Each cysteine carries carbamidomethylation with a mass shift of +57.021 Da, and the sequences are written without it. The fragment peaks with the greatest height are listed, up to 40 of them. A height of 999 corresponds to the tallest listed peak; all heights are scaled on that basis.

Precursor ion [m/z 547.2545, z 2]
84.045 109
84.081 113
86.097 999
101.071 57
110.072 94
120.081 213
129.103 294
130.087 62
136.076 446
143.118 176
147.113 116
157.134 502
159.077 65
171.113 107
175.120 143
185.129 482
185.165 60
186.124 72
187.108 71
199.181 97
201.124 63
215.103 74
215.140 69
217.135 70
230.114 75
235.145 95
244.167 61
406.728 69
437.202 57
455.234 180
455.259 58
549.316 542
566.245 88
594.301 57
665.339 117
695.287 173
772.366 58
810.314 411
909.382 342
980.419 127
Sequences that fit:
1. LAVDEEMMR, very strong
Monoisotopic mass: 1092.4944 Da | Precursor mass error: +0.1 ppm | Bonds covered: 7 of 8 | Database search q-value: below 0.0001 | Neutral mass: 1092.494 Da | Residues whose order the peaks leave open: none
Fragment assignments: {"imm L/I": 86.097, "a2+": 157.134, "b2+": 185.129, "y6+": 810.314, "y7+": 909.382, "internal AV-CO": 143.118, "y5+": 695.287, "y1+": 175.120, "y8+": 980.419, "imm E-H2O": 84.045, "internal AV": 171.113, "y4+": 566.245, "internal VD": 215.103, "internal VD-CO": 187.108, "y3+": 437.202}

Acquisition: Digested with trypsin. Measured on Orbitrap Fusion Lumos (HCD).